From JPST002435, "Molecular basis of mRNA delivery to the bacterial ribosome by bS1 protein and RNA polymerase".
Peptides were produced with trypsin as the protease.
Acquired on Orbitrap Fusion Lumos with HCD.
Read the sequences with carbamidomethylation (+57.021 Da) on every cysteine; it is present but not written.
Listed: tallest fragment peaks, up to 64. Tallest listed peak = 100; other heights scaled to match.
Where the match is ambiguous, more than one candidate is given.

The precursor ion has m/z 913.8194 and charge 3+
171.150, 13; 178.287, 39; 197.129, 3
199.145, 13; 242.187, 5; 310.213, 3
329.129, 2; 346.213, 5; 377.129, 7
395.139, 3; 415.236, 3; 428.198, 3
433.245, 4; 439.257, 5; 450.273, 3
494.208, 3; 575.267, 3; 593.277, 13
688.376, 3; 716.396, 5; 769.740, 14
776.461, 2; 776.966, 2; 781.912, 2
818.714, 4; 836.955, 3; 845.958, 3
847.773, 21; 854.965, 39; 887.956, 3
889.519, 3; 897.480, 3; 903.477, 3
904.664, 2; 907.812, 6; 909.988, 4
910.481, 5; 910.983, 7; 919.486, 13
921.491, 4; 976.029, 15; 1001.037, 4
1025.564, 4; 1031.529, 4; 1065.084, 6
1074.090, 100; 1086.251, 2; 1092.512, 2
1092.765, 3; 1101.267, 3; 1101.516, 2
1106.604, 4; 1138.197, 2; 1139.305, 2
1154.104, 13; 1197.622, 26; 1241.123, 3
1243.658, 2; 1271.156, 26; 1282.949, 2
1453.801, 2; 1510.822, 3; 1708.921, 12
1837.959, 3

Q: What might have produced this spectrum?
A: {"VVFSCPVLEPTGPLHTQFGYHIIK": "very high"}

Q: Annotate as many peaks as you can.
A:
* 1074.090 = y19^2
* 854.965 = y15^2
* 1197.622 = y21^2
* 1271.156 = y22^2
* 847.773 = y22^3
* 976.029 = y17^2
* 199.145 = b2
* 919.486 = y16^2
* 1154.104 = y20^2
* 171.150 = a2
* 593.277 = b5
* 1708.921 = y15
* 910.983 = y16-18^2 13C
* 377.129 = int. FSC-18
* 907.812 = precursor-18^3
* 1065.084 = y19-18^2
* 910.481 = y16-18^2
* 242.187 = y2-18
* 346.213 = b3
* 439.257 = int. PVLE
* 1025.564 = y18^2
* 1106.604 = y9
* 1031.529 = b9
* 433.245 = b4
* 845.958 = y15-18^2
* 197.129 = int. PV
* 415.236 = b4-18
* 575.267 = b5-18
* 395.139 = int. FSC
* 310.213 = int. PVL
* 1510.822 = y13
* 1837.959 = y16
* 494.208 = int. VFSC
* 1243.658 = y10
* 1453.801 = y12